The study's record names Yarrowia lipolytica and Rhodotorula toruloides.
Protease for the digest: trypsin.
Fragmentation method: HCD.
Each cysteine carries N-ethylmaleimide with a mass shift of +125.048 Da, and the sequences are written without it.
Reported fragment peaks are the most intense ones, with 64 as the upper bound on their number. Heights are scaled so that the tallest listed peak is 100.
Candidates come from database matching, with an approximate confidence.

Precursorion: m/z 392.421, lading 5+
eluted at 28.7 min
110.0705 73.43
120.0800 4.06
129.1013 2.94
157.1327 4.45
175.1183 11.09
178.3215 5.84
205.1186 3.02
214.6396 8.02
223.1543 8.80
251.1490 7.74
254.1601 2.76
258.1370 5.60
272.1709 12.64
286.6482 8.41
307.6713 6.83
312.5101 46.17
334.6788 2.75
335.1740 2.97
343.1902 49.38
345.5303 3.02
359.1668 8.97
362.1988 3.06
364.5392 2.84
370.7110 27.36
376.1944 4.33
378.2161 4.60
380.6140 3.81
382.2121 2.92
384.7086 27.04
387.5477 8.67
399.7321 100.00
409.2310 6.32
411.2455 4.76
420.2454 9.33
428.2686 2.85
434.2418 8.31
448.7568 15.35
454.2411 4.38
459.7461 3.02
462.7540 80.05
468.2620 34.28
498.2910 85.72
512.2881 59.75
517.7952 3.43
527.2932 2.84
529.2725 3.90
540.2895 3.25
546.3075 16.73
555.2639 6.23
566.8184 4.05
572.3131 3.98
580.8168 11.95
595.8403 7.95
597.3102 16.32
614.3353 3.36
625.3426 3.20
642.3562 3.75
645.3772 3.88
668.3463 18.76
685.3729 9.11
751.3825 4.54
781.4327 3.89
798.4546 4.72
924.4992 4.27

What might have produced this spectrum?
1. RSDRGPVVGVHLAGERPR: confident

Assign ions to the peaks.
175.1183 y1, 272.1709 y2, 428.2686 y3, 214.6396 y3++, 614.3353 y5, 307.6713 y5++, 685.3729 y6, 343.1902 y6++, 798.4546 y7, 399.7321 y7++, 468.2620 y8++, 312.5101 y8+++, 517.7952 y9++, 345.5303 y9+++, 546.3075 y10++, 364.5392 y10+++, 595.8403 y11++, 645.3772 y12++, 572.3131 y16+++, 359.1668 b3, 258.1370 b4++, 286.6482 b5++, 335.1740 b6++, 384.7086 b7++, 434.2418 b8++, 924.4992 b9, 462.7540 b9++, 512.2881 b10++, 580.8168 b11++, 387.5477 b11+++, 254.1601 y2-H2O, 411.2455 y3-NH3, 540.2895 y4-NH3, 597.3102 y5-NH3, 668.3463 y6-NH3, 334.6788 y6-NH3++, 781.4327 y7-NH3, 459.7461 y8-NH3++, 555.2639 b5-NH3, 751.3825 b7-NH3, 376.1944 b7-NH3++, 454.2411 b9-NH3++, 223.1543 internal-HL-CO, 251.1490 internal-HL, 110.0705 immonium H